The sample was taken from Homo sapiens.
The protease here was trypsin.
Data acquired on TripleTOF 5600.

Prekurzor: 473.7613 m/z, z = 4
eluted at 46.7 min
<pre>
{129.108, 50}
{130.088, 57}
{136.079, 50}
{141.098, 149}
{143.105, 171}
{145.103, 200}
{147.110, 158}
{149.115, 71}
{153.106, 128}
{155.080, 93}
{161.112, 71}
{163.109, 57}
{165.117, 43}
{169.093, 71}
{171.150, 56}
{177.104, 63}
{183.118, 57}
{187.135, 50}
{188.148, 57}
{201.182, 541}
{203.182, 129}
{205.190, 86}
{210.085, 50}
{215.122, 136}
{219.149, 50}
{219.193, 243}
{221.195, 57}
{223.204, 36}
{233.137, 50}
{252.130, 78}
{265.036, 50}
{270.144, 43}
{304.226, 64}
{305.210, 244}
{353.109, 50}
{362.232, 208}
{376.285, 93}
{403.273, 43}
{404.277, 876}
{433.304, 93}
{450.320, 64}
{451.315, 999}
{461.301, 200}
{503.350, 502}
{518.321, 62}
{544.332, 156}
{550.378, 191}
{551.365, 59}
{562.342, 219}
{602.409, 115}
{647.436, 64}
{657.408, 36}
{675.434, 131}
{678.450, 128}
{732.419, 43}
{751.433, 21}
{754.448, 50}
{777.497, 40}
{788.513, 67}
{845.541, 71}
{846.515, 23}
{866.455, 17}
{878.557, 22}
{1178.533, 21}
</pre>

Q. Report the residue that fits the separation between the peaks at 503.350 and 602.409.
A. It works out to 99.059, which fits valine (V) (residue mass 99.068).

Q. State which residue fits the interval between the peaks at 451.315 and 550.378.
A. Observed difference: 99.063. Matching residue: valine (V). Residue mass: 99.068.

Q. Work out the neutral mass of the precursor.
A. Neutral mass: 1891.016 Da; formula: (m/z − 1.00728) × 4.

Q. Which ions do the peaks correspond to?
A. {"cleaved tag": 305.21, "a1": 376.29, "b1": 404.28, "y1-H2O": 433.30, "y1": 451.32, "b2": 503.35, "y2": 550.38, "b3": 602.41, "b5": 866.46, "b9-NH3": 1178.53}

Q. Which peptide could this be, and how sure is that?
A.
1. (itraq8)-VVVC(mmts)DNGTGFVK(itraq8), 99%

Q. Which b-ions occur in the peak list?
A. b1, b2, b3 and b5.

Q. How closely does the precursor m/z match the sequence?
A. The mass error is +0.2 ppm, as the calculated m/z is 473.7612.

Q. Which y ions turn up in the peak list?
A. y1 and y2.